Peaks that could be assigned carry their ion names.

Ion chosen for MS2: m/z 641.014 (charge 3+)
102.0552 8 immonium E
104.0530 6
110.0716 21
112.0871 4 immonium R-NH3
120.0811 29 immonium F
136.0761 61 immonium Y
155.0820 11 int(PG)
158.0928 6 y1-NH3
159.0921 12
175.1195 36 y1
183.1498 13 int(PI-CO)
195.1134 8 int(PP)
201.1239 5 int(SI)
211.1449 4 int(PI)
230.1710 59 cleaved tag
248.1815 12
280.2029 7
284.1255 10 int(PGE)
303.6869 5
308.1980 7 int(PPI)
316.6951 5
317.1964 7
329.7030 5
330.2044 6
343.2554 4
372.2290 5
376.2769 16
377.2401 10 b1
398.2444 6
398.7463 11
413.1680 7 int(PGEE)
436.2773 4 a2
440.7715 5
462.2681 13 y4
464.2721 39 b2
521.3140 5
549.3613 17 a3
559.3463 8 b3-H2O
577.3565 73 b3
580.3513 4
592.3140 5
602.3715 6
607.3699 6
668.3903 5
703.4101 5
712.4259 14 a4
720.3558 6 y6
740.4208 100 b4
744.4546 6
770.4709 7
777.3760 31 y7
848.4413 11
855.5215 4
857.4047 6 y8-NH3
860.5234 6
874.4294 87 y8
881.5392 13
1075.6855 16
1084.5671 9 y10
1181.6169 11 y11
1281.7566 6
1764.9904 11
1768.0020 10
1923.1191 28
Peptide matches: {"(+229.16)-FSIYPPIPGEESSLR": "confident"}
Elemental formula: C86[13C]4H138N19[15N]O26 | Calculated mass: 1920.0196 Da | Explained intensity: 71% | Protein match: Small ribosomal subunit protein uS11m (MRPS11, P82912) | Taxon: Homo sapiens | Neutral mass: 1920.020 Da | Residues the ladder does not order: P6-I7, S12-L14

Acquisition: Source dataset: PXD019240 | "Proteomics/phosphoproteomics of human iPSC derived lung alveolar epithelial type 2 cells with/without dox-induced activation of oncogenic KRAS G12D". Source organism: Homo sapiens. Sample conditions: strain: iPSC line with NKX2-1 GFP and SFTPC tdTomato reporters; material: iPSC-derived alveolar epithelial type 2 cells; genotype: doxycycline-inducible KRAS G12D in AAVS1; extract: whole proteome; tmt mix: doxycycline vs vehicle. Proteins were proteolysed with trypsin. Recorded on Q Exactive HF-X. Processing: isotope clusters collapsed and converted to charge 1; other peaks left as measured.